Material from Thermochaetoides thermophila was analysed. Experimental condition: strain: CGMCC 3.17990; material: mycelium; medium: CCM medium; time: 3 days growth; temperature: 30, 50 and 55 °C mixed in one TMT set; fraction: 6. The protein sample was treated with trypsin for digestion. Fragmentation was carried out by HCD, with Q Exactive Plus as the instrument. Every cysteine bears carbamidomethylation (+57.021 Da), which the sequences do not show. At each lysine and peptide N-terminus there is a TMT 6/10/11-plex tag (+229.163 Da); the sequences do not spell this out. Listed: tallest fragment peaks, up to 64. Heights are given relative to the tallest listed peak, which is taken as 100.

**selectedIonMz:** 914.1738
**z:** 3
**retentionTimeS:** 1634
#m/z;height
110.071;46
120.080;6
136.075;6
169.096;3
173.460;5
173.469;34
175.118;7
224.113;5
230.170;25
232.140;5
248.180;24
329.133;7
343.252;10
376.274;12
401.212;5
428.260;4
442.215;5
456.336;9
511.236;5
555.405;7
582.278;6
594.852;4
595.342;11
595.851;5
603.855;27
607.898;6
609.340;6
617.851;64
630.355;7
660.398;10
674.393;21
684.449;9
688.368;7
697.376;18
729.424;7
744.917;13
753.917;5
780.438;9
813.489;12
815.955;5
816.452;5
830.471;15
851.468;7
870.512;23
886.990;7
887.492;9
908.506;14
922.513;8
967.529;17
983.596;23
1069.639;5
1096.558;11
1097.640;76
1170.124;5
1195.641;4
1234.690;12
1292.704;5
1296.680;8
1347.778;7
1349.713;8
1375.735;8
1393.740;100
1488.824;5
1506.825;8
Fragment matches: 175.118 is y1 | 232.140 is y2 | 428.260 is y4 | 630.355 is y6 | 729.424 is y7 | 830.471 is y8 | 967.529 is y9 | 1195.641 is y11 | 1296.680 is y12 | 1393.740 is y13 | 697.376 is y13++ | 1506.825 is y14 | 753.917 is y14++ | 343.252 is b1 | 456.336 is b2 | 555.405 is b3 | 684.449 is b4 | 813.489 is b5 | 870.512 is b6 | 983.596 is b7 | 1097.640 is b8 | 1234.690 is b9 | 617.851 is b9++ | 1347.778 is b10 | 674.393 is b10++ | 887.492 is b14++ | 1375.735 is y13-H2O | 688.368 is y13-H2O++ | 1488.824 is y14-H2O | 744.917 is y14-H2O++ | 609.340 is b9-NH3++ | 1069.639 is a8 | 908.506 is p-NH3+++ | 110.071 is immonium H | 230.170 is intact tag
Interpretation: LLVEEGLNHLPTVEHTVTTPVGR (0.99)
Molecular formula: C119[13C]4H203N32[15N]O37
Precursor error: -4.6 ppm
Cleavages seen: 19 of 22
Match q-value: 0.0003
Organism: Chaetomium thermophilum
Neutral mass: 2739.500 Da
Residues the ladder does not order: V13-E14, P20-V21